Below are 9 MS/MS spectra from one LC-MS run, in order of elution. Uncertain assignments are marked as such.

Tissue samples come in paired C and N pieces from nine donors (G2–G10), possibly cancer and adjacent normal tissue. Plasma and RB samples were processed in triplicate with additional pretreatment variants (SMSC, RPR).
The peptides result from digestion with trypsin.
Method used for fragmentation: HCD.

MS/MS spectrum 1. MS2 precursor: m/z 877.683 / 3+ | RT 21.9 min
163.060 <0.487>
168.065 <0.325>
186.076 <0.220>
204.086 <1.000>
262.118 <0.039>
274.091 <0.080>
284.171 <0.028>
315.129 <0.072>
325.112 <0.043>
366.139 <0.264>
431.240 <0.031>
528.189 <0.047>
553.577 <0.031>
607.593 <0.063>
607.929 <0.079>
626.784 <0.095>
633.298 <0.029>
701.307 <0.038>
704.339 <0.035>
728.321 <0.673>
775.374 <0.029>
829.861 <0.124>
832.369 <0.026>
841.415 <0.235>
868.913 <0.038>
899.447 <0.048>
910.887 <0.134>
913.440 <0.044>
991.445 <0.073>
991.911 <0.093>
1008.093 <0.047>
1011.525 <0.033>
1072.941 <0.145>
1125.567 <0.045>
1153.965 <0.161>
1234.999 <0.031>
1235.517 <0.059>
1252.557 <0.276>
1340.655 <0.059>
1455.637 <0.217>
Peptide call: NFSEAASDFHK with an N-glycan of about 1378 Da, composition not settled
Confidence: fairly confident
Labelled peaks: 284.171 (y2), 431.240 (y3), 633.298 (y5), 704.339 (y6), 775.374 (y7), 991.445 (y9), 262.118 (b2), 168.065 (HexNAc-2H2O oxonium), 186.076 (HexNAc-H2O oxonium), 204.086 (HexNAc oxonium), 366.139 (HexHexNAc oxonium), 528.189 (Hex2HexNAc oxonium), 553.577 (Y2^3+), 607.593 (Y3^3+), 626.784 (Y0^2+), 728.321 (Y1^2+), 829.861 (Y2^2+), 910.887 (Y3^2+), 991.911 (Y4^2+), 1072.941 (Y5^2+), 1252.557 (Y0), 1455.637 (Y1), 607.929 (Y3^3+ M+1)

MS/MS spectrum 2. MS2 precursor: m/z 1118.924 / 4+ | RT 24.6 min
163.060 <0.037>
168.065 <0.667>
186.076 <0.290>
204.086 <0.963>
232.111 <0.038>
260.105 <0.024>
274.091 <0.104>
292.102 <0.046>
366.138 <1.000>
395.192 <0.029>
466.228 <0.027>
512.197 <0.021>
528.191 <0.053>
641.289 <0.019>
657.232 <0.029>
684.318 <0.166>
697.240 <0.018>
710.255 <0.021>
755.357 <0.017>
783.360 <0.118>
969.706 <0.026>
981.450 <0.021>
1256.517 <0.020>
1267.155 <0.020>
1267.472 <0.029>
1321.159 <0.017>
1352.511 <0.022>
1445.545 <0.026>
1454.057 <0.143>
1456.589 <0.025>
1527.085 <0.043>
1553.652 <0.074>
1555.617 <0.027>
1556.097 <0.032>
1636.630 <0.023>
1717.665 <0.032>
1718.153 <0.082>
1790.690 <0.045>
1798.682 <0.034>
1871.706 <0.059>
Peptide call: no reliable match

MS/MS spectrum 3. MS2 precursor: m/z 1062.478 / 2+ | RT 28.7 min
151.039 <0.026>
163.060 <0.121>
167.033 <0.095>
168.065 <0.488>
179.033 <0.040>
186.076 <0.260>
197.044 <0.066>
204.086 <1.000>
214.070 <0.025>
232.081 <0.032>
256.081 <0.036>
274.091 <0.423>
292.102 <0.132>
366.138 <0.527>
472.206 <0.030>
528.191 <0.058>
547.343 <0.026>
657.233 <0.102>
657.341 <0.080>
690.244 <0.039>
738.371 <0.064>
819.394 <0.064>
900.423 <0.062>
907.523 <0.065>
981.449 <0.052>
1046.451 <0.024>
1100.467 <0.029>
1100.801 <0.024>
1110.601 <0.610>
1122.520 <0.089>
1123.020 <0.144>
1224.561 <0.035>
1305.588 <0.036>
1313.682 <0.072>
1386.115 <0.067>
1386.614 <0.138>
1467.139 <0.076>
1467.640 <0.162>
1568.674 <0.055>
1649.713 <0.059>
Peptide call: no reliable match

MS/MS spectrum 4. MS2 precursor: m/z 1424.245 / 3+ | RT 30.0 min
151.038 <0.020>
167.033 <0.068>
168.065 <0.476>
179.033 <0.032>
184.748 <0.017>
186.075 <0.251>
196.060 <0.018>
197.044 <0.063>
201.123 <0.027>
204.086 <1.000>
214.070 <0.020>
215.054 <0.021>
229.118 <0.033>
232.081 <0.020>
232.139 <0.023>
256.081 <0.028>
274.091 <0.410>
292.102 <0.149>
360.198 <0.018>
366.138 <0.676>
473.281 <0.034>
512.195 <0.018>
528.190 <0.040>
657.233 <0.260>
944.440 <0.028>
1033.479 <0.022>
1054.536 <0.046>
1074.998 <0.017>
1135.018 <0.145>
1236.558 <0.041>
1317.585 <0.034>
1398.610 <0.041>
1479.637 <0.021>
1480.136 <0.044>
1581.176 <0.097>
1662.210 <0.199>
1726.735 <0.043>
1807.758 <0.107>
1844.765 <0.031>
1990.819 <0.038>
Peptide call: DIVEYYNDSNGSHVLQGR, glycosylated (about 2205 Da of glycan, composition uncertain)
Confidence: fairly confident
Labelled peaks: 232.139 (y2), 360.198 (y3), 473.281 (y4), 1054.536 (y10), 229.118 (b2), 201.123 (a2), 168.065 (HexNAc-2H2O oxonium), 186.075 (HexNAc-H2O oxonium), 204.086 (HexNAc oxonium), 274.091 (NeuAc-H2O oxonium), 292.102 (NeuAc oxonium), 366.138 (HexHexNAc oxonium), 528.190 (Hex2HexNAc oxonium), 657.233 (HexHexNAcNeuAc oxonium), 1033.479 (Y0^2+), 1135.018 (Y1^2+), 1236.558 (Y2^2+), 1317.585 (Y3^2+), 1398.610 (Y4^2+), 1479.637 (Y5^2+), 1480.136 (Y5^2+ M+1)

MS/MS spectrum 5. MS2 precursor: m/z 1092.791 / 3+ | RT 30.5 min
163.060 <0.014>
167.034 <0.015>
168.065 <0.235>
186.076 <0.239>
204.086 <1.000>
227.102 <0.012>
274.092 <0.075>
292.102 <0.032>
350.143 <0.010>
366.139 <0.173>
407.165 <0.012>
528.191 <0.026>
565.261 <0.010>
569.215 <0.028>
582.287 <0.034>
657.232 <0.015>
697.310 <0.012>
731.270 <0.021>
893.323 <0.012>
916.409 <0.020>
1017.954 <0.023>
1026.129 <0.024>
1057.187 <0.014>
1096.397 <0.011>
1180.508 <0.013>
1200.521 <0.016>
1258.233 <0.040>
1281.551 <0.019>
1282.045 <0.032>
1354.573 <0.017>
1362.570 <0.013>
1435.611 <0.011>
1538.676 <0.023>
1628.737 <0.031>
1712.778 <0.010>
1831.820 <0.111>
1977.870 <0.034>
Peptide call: not identified

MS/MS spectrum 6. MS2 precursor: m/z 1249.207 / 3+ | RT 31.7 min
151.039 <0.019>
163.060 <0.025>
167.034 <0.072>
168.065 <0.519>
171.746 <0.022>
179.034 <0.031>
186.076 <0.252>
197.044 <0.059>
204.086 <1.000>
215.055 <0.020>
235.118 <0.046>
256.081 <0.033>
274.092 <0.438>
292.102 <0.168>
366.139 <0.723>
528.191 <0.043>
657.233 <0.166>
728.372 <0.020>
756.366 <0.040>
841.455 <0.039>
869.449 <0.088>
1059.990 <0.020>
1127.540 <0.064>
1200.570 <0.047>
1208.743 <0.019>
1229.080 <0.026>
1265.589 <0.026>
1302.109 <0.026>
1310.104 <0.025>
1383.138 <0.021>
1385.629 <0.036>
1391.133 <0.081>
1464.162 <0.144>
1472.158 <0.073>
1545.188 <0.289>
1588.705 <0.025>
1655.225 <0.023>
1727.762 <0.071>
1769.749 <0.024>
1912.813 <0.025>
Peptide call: no peptide assigned

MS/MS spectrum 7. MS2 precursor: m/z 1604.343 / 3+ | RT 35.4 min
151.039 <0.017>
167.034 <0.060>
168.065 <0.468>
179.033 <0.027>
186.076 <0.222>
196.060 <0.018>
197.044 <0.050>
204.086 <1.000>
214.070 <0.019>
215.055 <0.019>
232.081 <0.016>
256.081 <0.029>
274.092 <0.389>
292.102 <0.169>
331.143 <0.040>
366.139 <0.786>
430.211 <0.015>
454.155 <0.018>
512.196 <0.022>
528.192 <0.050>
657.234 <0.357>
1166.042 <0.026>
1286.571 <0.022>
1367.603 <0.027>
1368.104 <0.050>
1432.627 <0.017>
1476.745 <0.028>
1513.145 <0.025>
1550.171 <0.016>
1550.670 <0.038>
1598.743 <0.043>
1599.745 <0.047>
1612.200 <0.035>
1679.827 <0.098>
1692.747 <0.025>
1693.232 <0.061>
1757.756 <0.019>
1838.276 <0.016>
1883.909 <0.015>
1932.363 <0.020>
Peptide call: unassigned

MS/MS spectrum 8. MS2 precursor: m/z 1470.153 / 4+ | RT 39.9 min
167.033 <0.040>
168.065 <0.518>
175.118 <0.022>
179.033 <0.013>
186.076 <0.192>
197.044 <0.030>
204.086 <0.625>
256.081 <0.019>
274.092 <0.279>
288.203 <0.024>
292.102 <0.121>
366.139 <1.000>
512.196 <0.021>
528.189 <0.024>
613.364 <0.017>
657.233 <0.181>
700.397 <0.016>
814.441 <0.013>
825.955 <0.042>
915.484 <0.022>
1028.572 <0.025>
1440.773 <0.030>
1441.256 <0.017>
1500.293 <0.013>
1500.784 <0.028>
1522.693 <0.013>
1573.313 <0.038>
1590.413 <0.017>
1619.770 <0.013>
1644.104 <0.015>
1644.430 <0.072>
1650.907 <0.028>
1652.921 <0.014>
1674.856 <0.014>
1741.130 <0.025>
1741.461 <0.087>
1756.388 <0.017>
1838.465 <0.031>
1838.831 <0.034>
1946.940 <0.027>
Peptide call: RSN[+3081.0947]YTPITNVPPEVTVLTNSPVELR
Confidence: fairly confident
Modified residues: an N-glycan of composition HexNAc6Hex7Fuc1NeuAc2 on N3; Theoretical neutral mass: 5876.5765 Da; Share of listed intensity explained: 86%; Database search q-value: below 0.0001; Order not fixed by the main ion series: R1-V10, P11-V16, P21-E23
Labelled peaks: 175.118 (y1), 288.203 (y2), 613.364 (y5), 700.397 (y6), 814.441 (y7), 915.484 (y8), 1028.572 (y9), 1650.907 (y15), 825.955 (y15^2+), 168.065 (HexNAc-2H2O oxonium), 186.076 (HexNAc-H2O oxonium), 204.086 (HexNAc oxonium), 274.092 (NeuAc-H2O oxonium), 292.102 (NeuAc oxonium), 366.139 (HexHexNAc oxonium), 512.196 (HexHexNAcFuc oxonium), 528.189 (Hex2HexNAc oxonium), 657.233 (HexHexNAcNeuAc oxonium), 1500.293 (Y1^2+), 1573.313 (Y1+Fuc^2+), 1674.856 (Y2+Fuc^2+), 1500.784 (Y1^2+ M+1)

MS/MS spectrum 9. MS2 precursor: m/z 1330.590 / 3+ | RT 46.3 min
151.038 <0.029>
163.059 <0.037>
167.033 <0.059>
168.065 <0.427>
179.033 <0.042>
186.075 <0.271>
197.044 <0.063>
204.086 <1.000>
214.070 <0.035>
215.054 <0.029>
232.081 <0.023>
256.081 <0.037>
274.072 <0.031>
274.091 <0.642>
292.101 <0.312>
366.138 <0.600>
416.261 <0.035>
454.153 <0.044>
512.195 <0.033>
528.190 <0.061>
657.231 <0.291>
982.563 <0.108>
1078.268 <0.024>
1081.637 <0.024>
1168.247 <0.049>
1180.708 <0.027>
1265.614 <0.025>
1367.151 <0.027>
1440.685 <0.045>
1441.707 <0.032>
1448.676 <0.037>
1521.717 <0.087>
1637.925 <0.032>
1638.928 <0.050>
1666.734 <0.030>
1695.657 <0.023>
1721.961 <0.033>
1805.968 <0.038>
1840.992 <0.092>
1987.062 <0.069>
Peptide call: N[+2350.8304]LTEVVPQLLDQLR with an M+1 precursor
Confidence: fairly confident
Modified residues: an N-glycan of composition HexNAc4Hex5Fuc1NeuAc2 on N1; Theoretical neutral mass: 3987.7452 Da; Share of listed intensity explained: 83%; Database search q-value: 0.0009; Order not fixed by the main ion series: N1-E4, P7-D11, Q12-R14
Labelled peaks: 416.261 (y3), 982.563 (y8), 1081.637 (y9), 1180.708 (y10), 168.065 (HexNAc-2H2O oxonium), 186.075 (HexNAc-H2O oxonium), 204.086 (HexNAc oxonium), 274.091 (NeuAc-H2O oxonium), 292.101 (NeuAc oxonium), 366.138 (HexHexNAc oxonium), 512.195 (HexHexNAcFuc oxonium), 528.190 (Hex2HexNAc oxonium), 657.231 (HexHexNAcNeuAc oxonium), 1265.614 (Y5^2+), 1637.925 (Y0), 1840.992 (Y1), 1987.062 (Y1+Fuc), 1638.928 (Y0 M+1)